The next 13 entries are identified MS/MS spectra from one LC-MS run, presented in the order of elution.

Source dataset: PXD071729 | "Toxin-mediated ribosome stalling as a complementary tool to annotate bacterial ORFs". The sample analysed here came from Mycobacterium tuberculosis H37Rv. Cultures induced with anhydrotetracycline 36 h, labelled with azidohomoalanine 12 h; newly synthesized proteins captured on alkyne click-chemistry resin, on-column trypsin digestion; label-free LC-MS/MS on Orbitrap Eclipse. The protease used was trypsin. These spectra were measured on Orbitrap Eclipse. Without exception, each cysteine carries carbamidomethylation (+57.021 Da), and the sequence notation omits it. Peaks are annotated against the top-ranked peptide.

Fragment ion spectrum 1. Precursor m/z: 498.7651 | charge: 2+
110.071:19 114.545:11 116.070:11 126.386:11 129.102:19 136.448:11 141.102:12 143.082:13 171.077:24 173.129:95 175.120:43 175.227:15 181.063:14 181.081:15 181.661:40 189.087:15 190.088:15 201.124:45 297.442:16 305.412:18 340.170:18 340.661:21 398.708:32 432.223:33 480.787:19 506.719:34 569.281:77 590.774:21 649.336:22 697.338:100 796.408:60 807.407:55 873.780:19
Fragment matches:
immonium H: 110.071
a2: 173.129
y1: 175.120
b2: 201.124
y5-H2O²⁺: 340.170
y5-NH3²⁺: 340.661
y6²⁺: 398.708
y3: 432.223
y4: 569.281
y5: 697.338
y6: 796.408
ID: SLVQHQER, probability 0.99
From protein: Putative glycosyltransferases (pimF, P9WMX5); Residues: 166-173; Organism: Mycobacterium tuberculosis; Neutral mass: 995.516 Da

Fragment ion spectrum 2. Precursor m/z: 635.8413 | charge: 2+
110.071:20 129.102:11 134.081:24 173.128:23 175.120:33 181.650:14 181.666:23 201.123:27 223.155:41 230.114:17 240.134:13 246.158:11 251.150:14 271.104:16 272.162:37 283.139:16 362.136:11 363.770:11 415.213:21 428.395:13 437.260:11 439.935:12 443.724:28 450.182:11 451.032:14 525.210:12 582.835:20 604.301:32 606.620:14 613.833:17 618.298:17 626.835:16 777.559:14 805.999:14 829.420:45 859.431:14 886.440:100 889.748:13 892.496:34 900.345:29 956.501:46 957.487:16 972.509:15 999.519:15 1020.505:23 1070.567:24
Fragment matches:
a2: 173.128
y1: 175.120
b2: 201.123
b3: 272.162
int(GPGA): 283.139
y9²⁺: 415.213
y10²⁺: 443.724
y6: 604.301
parent-H2O²⁺: 626.835
y9: 829.420
y10: 886.440
y11: 999.519
y12: 1070.567
ID: TVAIGPGAGPSSTR, probability 0.90
From protein: Anti-sigma factor antagonist (Rv1904, O07728); Residues: 3-16; Organism: Mycobacterium tuberculosis; Neutral mass: 1269.668 Da

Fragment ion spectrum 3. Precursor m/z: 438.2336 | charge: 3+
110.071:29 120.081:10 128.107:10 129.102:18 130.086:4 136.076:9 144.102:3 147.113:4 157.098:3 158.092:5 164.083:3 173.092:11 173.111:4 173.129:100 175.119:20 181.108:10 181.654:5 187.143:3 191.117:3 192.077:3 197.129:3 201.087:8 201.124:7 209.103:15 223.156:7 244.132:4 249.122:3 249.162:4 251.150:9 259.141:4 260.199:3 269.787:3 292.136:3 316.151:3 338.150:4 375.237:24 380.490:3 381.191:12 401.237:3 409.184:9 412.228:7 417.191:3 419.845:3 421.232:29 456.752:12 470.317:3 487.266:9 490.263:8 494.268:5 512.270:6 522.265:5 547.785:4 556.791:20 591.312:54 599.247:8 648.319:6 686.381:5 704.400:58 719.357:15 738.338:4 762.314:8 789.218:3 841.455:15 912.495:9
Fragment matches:
immonium H: 110.071
y1-NH3: 158.092
int(AE-CO): 173.092
a2: 173.129
y1: 175.119
int(AH-CO): 181.108
int(AE): 201.087
b2: 201.124
int(AH): 209.103
int(HL-CO): 223.156
int(HL): 251.150
y2-NH3: 259.141
int(TDV): 316.151
int(EAH): 338.150
y3: 375.237
int(AEAH): 409.184
y7-H2O²⁺: 412.228
y7²⁺: 421.232
y8²⁺: 456.752
y4: 490.263
y9-H2O²⁺: 512.270
y10-H2O²⁺: 547.785
y10²⁺: 556.791
y5: 591.312
y6-H2O: 686.381
y6: 704.400
y7: 841.455
y8: 912.495
ID: SIAEAHLTDVTR, probability 0.99
From protein: Conserved protein (Rv0340, O33270); Residues: 29-40; Organism: Mycobacterium tuberculosis; Neutral mass: 1311.679 Da

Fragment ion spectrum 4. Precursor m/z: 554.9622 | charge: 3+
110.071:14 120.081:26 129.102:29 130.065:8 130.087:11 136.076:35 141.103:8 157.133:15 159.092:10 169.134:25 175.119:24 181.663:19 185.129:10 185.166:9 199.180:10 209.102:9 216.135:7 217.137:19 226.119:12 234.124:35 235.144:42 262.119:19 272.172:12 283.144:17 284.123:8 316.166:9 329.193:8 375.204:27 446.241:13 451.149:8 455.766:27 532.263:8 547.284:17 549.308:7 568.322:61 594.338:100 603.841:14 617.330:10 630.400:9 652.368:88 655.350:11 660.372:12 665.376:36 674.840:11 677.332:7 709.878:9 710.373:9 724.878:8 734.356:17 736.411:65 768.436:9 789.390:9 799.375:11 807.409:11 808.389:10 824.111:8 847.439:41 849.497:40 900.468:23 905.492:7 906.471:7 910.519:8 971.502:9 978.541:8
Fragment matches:
immonium H: 110.071
immonium W: 159.092
y1: 175.119
b2: 216.135
y10²⁺: 617.330
y5: 655.350
y11²⁺: 674.840
y6: 768.436
y7: 905.492
ID: SKVDAAWHLHELTR, probability 0.90
From protein: Mycoketide-CoA synthase (pks12, I6XD69); Organism: Mycobacterium tuberculosis; Neutral mass: 1661.865 Da
Looks chimeric with: NFLAAPPPQR (2+), giving b2 262.119, b3 375.204, b4 446.241, y5 594.338, y6 665.376, y7 736.411, y8 849.497

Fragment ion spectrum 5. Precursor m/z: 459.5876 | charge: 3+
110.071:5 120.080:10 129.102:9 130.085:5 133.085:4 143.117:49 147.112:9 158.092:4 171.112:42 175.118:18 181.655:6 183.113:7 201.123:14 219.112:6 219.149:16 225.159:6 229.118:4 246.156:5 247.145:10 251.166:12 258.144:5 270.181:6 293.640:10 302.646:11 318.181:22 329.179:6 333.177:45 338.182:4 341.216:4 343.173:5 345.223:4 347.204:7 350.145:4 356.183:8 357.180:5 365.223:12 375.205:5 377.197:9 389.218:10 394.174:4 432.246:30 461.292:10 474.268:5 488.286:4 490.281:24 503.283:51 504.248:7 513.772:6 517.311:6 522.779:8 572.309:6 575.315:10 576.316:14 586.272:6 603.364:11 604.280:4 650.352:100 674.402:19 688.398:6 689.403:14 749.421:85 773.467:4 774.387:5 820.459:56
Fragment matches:
immonium H: 110.071
y1-NH3: 158.092
y1: 175.118
y2: 246.156
b5-H2O²⁺: 293.640
b5²⁺: 302.646
b6-H2O²⁺: 343.173
b3-H2O: 356.183
y3: 377.197
y4: 490.281
b5-H2O: 586.272
y5: 603.364
b5: 604.280
y6: 674.402
y7: 773.467
b7: 774.387
ID: HVHETVAILMAR, probability 0.99
From protein: Carbonic anhydrase 2 (mtcA2, P9WPJ9); Residues: 156-167; Organism: Mycobacterium tuberculosis; Neutral mass: 1375.741 Da
Looks chimeric with: VAVFAVGEK (2+), giving y1 147.112, b2 171.112, b3 270.181, y3 333.177, y4 432.246, b5 488.286, y5 503.283, y6 650.352, y7 749.421, y8 820.459

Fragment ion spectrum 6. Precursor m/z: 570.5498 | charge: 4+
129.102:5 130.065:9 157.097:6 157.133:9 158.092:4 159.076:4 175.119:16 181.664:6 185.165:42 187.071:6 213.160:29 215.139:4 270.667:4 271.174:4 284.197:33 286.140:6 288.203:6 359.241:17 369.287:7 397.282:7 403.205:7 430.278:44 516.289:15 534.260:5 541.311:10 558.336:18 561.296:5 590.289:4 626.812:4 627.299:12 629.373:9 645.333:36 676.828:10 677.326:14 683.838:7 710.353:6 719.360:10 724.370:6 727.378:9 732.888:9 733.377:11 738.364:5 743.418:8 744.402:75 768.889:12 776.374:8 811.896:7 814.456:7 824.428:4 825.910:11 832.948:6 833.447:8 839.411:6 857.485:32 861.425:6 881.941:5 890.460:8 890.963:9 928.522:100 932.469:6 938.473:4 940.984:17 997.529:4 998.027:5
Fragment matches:
a2: 129.102
b2: 157.097
y1-NH3: 158.092
y1: 175.119
y2-NH3: 271.174
b3: 286.140
y2: 288.203
y3: 359.241
y4: 430.278
y5-NH3: 541.311
y5: 558.336
y6: 629.373
b12²⁺: 676.828
b12²⁺+i: 677.326
b13-H2O²⁺: 724.370
y20³⁺: 727.378
y13²⁺: 732.888
y7: 743.418
b14²⁺: 768.889
y8: 814.456
y15-NH3²⁺: 824.428
b15²⁺: 825.910
y15²⁺: 832.948
y15²⁺+i: 833.447
b16²⁺: 861.425
y16-NH3²⁺: 881.941
y16²⁺: 890.460
y16²⁺+i: 890.963
y17-NH3²⁺: 932.469
y17²⁺: 940.984
y18²⁺: 997.529
y18²⁺+i: 998.027
ID: VGELTDSLHRDELANAQAALR, probability 0.99
From protein: Chromosome partition protein Smc (smc, P9WGF3); Residues: 901-921; Organism: Mycobacterium tuberculosis; Neutral mass: 2278.170 Da

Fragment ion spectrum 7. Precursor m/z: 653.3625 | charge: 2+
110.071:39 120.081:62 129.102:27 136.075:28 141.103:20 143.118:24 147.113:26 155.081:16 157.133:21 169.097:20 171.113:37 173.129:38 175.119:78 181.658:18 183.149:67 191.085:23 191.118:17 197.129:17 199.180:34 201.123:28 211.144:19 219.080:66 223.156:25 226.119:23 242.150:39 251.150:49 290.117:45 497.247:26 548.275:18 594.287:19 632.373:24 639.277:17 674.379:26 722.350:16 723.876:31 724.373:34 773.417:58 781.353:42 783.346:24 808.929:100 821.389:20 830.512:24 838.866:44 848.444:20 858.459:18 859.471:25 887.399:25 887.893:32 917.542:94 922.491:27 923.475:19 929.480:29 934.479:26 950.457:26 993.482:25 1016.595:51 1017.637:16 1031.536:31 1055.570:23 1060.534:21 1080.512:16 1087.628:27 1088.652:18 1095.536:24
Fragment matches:
b2-CH4SO: 155.081
y1: 175.119
a2: 191.085
b2: 219.080
b3-CH4SO: 226.119
b3: 290.117
y8: 830.512
y9: 917.542
ID: M[+15.9949]AAVSGATLSLLR, probability 0.90
From protein: Uncharacterized protein Rv2850c (Rv2850c, P9WPR3); Residues: 468-480; Organism: Mycobacterium tuberculosis; Neutral mass: 1304.710 Da
Looks chimeric with: LGAVAVVMRPDTDLSASVR (3+), giving b2 171.113, b3 242.150, y6 632.373, y8 848.444, y10 1060.534

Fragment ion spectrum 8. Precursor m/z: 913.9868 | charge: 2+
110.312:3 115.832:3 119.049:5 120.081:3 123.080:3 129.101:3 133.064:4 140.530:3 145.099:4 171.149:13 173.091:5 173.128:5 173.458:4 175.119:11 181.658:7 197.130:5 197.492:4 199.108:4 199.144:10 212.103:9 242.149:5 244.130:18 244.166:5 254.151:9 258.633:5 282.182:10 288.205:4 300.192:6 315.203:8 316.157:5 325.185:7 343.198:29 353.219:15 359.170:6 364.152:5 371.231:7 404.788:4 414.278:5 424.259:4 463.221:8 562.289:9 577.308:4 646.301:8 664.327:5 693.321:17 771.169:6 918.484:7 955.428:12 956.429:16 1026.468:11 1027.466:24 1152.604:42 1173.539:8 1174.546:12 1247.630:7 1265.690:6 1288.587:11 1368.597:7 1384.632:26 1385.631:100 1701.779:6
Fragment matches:
immonium F: 120.081
y1: 175.119
y2: 288.205
b4: 463.221
b5: 562.289
y8: 918.484
y10: 1152.604
y11: 1265.690
ID: VFSEVIPHTASIEEIR, probability 0.90
From protein: GMP synthase [glutamine-hydrolyzing] (guaA, P9WMS7); Residues: 39-54; Organism: Mycobacterium tuberculosis; Neutral mass: 1825.959 Da

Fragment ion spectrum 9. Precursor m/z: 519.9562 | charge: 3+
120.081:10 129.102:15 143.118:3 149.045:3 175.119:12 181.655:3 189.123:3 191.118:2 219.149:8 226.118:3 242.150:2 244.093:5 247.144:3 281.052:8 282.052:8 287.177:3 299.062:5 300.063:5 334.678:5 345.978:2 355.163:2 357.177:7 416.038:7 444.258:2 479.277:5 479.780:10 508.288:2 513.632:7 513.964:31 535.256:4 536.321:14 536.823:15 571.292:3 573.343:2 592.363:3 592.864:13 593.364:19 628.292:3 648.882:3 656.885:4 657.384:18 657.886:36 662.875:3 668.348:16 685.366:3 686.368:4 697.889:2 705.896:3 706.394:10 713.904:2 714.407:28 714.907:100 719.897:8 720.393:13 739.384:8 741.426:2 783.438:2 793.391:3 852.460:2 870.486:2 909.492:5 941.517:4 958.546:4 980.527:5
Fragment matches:
immonium F: 120.081
y1: 175.119
a2: 219.149
b2: 247.144
y6²⁺: 334.678
y5: 571.292
y6: 668.348
y14²⁺: 705.896
b7: 706.394
y7: 739.384
y8: 852.460
y9: 909.492
y10: 980.527
ID: FVAFIAGIAPSATHR, probability 0.99
From protein: Possible molybdopterin biosynthesis protein MoeW (moeW, P95234); Residues: 200-214; Organism: Mycobacterium tuberculosis; Neutral mass: 1556.847 Da

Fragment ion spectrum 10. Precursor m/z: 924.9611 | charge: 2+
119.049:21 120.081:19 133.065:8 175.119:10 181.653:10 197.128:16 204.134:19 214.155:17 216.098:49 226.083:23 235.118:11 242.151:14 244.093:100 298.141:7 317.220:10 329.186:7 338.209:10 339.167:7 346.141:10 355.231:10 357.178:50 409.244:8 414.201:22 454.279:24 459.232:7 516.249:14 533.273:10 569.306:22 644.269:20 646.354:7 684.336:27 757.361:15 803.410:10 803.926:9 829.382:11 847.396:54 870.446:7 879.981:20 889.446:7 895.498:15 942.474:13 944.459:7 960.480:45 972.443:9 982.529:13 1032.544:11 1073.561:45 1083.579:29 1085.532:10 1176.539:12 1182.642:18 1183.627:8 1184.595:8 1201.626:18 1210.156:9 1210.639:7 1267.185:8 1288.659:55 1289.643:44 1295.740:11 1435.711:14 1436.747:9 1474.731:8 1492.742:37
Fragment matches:
immonium F: 120.081
y2: 204.134
a2: 216.098
b2-H2O: 226.083
b2: 244.093
y3: 317.220
a3: 329.186
b3-H2O: 339.167
b3: 357.178
b4: 414.201
y4: 454.279
y5: 569.306
y6: 684.336
y14²⁺: 803.410
y7-H2O: 829.382
y7: 847.396
b8: 889.446
y8-H2O: 942.474
y8: 960.480
y9: 1073.561
y10-H2O: 1183.627
y10-NH3: 1184.595
y10: 1201.626
y11: 1288.659
y12: 1435.711
y13-H2O: 1474.731
y13: 1492.742
ID: NEIGFSQLLYDDHIGK, probability 0.99
From protein: Aspartokinase (ask, P9WPX3); Residues: 331-346; Organism: Mycobacterium tuberculosis; Neutral mass: 1847.908 Da
Looks chimeric with: QLIAANVSAFPHTQLVTSPANPEIVR (3+), giving y1 175.119, b2 242.151, y8 895.498, y9 982.529, y10 1083.579, y12 1295.740

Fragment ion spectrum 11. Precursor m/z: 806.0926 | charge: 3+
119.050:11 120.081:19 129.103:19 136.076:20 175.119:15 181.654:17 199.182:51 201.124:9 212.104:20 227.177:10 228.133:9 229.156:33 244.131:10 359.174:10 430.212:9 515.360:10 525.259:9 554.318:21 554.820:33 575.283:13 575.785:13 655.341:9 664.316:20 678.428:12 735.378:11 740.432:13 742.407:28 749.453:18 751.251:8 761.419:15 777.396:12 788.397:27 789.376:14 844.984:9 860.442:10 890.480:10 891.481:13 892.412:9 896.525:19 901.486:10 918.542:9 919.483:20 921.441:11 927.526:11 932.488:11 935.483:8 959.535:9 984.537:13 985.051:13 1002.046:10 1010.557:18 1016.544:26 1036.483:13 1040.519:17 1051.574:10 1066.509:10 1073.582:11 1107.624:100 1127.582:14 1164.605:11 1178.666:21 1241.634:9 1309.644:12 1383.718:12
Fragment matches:
immonium F: 120.081
y1-H2O: 129.103
immonium Y: 136.076
a2: 199.182
y2-NH3: 201.124
int(PN): 212.104
b2: 227.177
int(DK): 244.131
int(PNF): 359.174
int(APNF): 430.212
y5: 515.360
b9-NH3²⁺: 525.259
y10²⁺: 554.318
b10-H2O²⁺: 575.283
b10-NH3²⁺: 575.785
y6: 678.428
y7: 749.453
b6: 761.419
y8: 896.525
b8-H2O: 901.486
b8: 919.483
y9: 1010.557
b9: 1066.509
y10: 1107.624
y11: 1178.666
b12: 1309.644
ID: LIDKYQGTM[+15.9949]TAAPNFAYALLAK, probability 0.99
From protein: Putative ligase Rv1013 (pks16, O05598); Residues: 241-262; Organism: Mycobacterium tuberculosis; Neutral mass: 2415.256 Da

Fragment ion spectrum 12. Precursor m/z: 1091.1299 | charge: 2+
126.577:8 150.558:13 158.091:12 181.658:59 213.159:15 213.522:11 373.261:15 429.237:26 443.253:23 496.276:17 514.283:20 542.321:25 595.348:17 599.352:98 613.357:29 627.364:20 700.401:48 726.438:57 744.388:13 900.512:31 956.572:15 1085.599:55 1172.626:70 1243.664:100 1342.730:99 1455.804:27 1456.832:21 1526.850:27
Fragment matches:
y1-NH3: 158.091
b2: 213.159
y3: 373.261
b4: 429.237
int(ISEL): 443.253
b5: 542.321
y5: 599.352
y6: 700.401
b7: 726.438
y8: 900.512
y10: 1085.599
y11: 1172.626
y12: 1243.664
y13: 1342.730
y14: 1455.804
y15: 1526.850
ID: VISELIAIVASGQSLTPEVVR, probability 0.99
From protein: PhoH-like protein (Rv2368c, P9WIA3); Residues: 76-96; Organism: Mycobacterium tuberculosis; Neutral mass: 2180.245 Da

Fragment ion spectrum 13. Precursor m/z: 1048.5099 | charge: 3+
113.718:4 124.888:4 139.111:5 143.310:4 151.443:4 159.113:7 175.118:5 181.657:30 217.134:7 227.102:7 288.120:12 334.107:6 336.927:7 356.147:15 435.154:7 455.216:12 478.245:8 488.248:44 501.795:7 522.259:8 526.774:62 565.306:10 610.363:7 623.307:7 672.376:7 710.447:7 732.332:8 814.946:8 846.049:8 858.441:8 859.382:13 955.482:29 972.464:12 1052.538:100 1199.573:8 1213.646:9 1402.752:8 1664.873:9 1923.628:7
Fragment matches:
a2: 159.113
y1: 175.118
int(PE): 227.102
int(ATD): 288.120
int(GEM[+15.9949]): 334.107
int(PEE): 356.147
int(TGEM[+15.9949]): 435.154
int(VPEE): 455.216
y9²⁺: 478.245
y4: 488.248
y10²⁺: 526.774
b6-H2O: 623.307
y6: 672.376
y8: 858.441
y9: 955.482
y10: 1052.538
y11: 1199.573
ID: SVPEEVFEQIATDVLTGEM[+15.9949]PPGEALPSER, probability 0.90
From protein: HTH-type transcriptional regulator Mce2R (mce2R, P9WMG5); Residues: 10-38; Organism: Mycobacterium tuberculosis; Neutral mass: 3142.508 Da